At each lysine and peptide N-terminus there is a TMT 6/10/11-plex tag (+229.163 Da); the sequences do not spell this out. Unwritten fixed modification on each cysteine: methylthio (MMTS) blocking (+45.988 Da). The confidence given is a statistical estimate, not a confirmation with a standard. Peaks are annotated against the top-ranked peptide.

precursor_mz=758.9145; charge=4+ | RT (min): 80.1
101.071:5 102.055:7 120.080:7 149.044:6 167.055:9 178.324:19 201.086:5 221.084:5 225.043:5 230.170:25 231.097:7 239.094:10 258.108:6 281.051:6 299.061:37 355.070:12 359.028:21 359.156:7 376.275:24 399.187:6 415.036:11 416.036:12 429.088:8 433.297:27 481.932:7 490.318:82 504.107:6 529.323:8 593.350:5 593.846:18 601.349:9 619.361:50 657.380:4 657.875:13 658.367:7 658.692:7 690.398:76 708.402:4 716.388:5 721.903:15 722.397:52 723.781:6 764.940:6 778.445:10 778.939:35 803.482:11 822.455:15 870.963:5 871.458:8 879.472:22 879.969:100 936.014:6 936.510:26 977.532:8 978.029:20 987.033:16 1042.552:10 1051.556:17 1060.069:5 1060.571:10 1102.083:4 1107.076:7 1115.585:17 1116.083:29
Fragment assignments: imm. Q = 101.071 | imm. E = 102.055 | internal AE = 201.086 | intact tag = 230.170 | internal TE = 231.097 | internal Q[+0.9840]Q = 258.108 | internal TEQ = 359.156 | y1 = 376.275 | y2 = 433.297 | y3 = 490.318 | b5²⁺ = 529.323 | b6²⁺ = 593.846 | y4-H2O = 601.349 | y4 = 619.361 | b7²⁺ = 657.875 | y5 = 690.398 | b8²⁺ = 722.397 | b9²⁺ = 778.939 | y6 = 803.482 | b10²⁺ = 822.455 | b11-H2O²⁺ = 870.963 | b11-NH3²⁺ = 871.458 | b11²⁺ = 879.969 | b12²⁺ = 936.510 | b13-H2O²⁺ = 978.029 | b13²⁺ = 987.033 | b14²⁺ = 1051.556 | b15-NH3²⁺ = 1107.076 | b15²⁺ = 1115.585 | b15²⁺ 13C = 1116.083
Best candidate: ENKNLQ[+0.9840]QEISDLTEQIAEGGK
P(correct): 0.65
Could also be: ENKNLQQ[+0.9840]EISDLTEQIAEGGK [0.20]; EN[+0.9840]KNLQQEISDLTEQIAEGGK [0.10]; ENKN[+0.9840]LQQEISDLTEQIAEGGK [0.10]
The peaks do not settle the modification site.

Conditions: The analysed material came from Mus musculus. The sample: strain: C57BL/6J; material: quadriceps muscle; extract: TiO2 phosphopeptide enrichment (acetyl-lysine flow-through); sex: female; mixed groups: young, aged, aged + Corylin, pooled reference. The sample was digested using trypsin. Instrument | Orbitrap Fusion Lumos.